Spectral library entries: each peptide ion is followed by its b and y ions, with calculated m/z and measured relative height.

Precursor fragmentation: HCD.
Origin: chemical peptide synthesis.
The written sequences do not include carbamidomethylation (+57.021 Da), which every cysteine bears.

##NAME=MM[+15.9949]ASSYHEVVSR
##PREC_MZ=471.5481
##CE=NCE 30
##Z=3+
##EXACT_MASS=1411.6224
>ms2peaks
175.119|90 (y1), 262.151|90 (y2), 279.083|180 (b2), 350.120|30 (b3), 361.219|180 (y3),
363.698|410 (y6++), 412.657|50 (b7++), 445.230|100 (y7++), 460.288|350 (y4), 477.178|20 (b8++),
488.746|200 (y8++), 532.262|470 (y9++), 567.781|999 (y10++), 589.330|539 (y5), 641.298|470 (y11++),
726.389|340 (y6), 889.453|100 (y7), 976.485|110 (y8), 1063.517|90 (y9)
END

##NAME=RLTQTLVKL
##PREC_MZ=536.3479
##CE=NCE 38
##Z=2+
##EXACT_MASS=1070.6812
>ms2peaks
132.102|26 (y1), 250.153|39 (b4++), 260.197|513 (y2), 270.192|26 (b2), 300.677|79 (b5++),
359.265|39 (y3), 371.240|39 (b3), 499.299|210 (b4), 600.346|749 (b5), 713.430|999 (b6),
812.499|605 (b7), 940.594|53 (b8)
END

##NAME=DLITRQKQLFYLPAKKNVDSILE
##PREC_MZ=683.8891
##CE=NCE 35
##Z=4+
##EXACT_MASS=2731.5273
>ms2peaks
148.060|999 (y1), 229.118|440 (b2), 261.145|669 (y2), 342.202|100 (b3), 428.256|10 (b7++),
443.250|50 (b4), 492.285|170 (b8++), 548.827|140 (b9++), 599.351|90 (b5), 607.343|50 (y11++),
622.362|120 (b10++), 703.893|150 (b11++), 719.756|30 (b18+++), 727.410|80 (b6), 758.099|30 (b19+++),
760.435|150 (b12++), 787.109|70 (b20+++), 808.962|10 (b13++), 824.804|50 (b21+++), 855.505|100 (b7),
908.528|30 (b15++), 983.563|30 (b8), 1029.597|10 (b17++), 1096.647|30 (b9), 1116.626|10 (y10),
1180.160|10 (b20++), 1213.679|10 (y11)
END

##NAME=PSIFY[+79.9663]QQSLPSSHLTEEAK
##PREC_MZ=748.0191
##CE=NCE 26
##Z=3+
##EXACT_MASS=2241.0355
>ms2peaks
147.113|70 (y1), 185.092|160 (b2), 218.150|180 (y2), 298.176|120 (b3), 347.193|40 (y3),
414.217|20 (y7++), 445.245|80 (b4), 457.733|20 (y8++), 476.235|10 (y4), 549.775|999 (y10++),
577.283|90 (y5), 606.317|130 (y11++), 649.833|100 (y12++), 688.274|80 (b5), 690.367|60 (y6),
713.862|30 (y13++), 776.845|40 (b13++), 777.892|80 (y14++), 816.333|120 (b6), 827.426|60 (y7),
833.387|40 (b14++), 899.406|180 (y15++), 914.458|70 (y8), 944.391|110 (b7), 948.432|40 (b16++),
972.941|430 (y16++), 1001.490|70 (y9), 1012.954|170 (b17++), 1029.483|210 (y17++), 1031.423|130 (b8),
1048.472|70 (b18++), 1072.999|180 (y18++), 1098.543|939 (y10), 1144.507|100 (b9), 1211.627|50 (y11),
1298.659|60 (y12)
END

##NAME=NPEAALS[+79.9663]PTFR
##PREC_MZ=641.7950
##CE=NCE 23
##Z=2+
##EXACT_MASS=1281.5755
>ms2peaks
175.119|90 (y1), 212.103|330 (b2), 341.146|290 (b3), 412.183|400 (b4), 483.220|340 (b5),
520.288|639 (y4), 536.247|180 (y9++), 584.774|999 (y10++), 596.304|280 (b6), 687.286|639 (y5),
800.370|589 (y6), 871.407|689 (y7), 942.444|689 (y8), 1071.487|160 (y9)
END

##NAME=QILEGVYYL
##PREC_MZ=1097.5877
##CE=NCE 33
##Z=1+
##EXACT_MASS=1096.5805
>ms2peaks
242.150|999 (b2), 295.165|250 (y2), 355.234|470 (b3), 458.229|90 (y3), 484.277|140 (b4),
541.298|340 (b5), 640.366|330 (b6), 803.430|100 (b7)
END